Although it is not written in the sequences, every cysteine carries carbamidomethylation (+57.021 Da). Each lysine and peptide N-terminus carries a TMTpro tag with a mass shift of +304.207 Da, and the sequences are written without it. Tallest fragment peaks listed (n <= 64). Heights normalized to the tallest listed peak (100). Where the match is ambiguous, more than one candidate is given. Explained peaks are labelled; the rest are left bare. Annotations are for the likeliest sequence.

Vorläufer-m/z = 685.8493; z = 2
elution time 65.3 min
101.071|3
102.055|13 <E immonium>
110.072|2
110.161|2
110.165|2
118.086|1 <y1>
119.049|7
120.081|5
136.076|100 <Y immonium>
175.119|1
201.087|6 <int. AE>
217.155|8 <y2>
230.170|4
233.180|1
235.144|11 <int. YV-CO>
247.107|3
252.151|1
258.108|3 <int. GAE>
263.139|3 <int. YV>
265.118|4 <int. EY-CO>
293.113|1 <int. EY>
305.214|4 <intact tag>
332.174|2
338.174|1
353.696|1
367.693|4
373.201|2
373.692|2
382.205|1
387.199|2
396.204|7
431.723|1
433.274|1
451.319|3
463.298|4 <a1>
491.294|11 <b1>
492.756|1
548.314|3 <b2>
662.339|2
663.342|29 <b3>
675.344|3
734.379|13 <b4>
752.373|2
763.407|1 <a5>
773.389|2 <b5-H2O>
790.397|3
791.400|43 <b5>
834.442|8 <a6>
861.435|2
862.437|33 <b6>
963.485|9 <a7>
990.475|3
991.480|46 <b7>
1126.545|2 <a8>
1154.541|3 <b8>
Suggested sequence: WGDAGAEYVV [99%]
Mass error: +0.1 ppm; Backbone bonds with an ion: 9 of 9; Source protein: Glyceraldehyde-3-phosphate dehydrogenase (GAPDH, P04406); Protein positions: 87-96; Observed mass: 1369.684 Da; Cleavage: one end was not made by the enzyme; Order taken from the database: none

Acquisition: The sample derives from Homo sapiens. Time-resolved IMPRINTS-CETSA (thermal shift proteomics) study of PC3 prostate cancer cells treated with 1 mM gemfibrozil, to find proteins whose thermal stability changes over time after treatment. DMSO control and four treatment times (30 min, 2 h, 6 h, 12 h) in three biological replicates were TMT16-multiplexed per heating temperature and fractionated before LC-MS. Sample conditions: strain: PC3; fraction: 5. Protein digestion was performed with trypsin. These are HCD spectra acquired on Q Exactive.